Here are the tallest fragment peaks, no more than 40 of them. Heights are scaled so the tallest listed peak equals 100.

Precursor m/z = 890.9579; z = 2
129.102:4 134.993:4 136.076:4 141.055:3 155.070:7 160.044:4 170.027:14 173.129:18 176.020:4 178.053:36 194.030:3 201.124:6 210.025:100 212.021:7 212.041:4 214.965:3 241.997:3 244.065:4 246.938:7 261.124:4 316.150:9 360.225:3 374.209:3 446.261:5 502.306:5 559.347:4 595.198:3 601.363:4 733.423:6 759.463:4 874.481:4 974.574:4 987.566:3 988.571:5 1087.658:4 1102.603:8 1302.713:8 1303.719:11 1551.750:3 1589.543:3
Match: SDYDNVIGALPYLKVN
Chance of being right: 0.75
Also possible: none
Precursor neutral mass: 1779.901 Da
Ions assigned: 733.423 is y_6, 974.574 is y_9, 136.076 is immonium Y, 1087.658 is y_10, 360.225 is y_3, 595.198 is b_5

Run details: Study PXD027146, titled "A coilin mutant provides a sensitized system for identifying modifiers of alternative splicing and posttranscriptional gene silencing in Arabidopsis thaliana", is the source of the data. Organism of origin: Arabidopsis thaliana. The sample: strain: Col-0; material: seedlings; time: 2 weeks old. Protein digestion was performed with trypsin. Spectra were acquired by HCD fragmentation; the instrument was Q Exactive.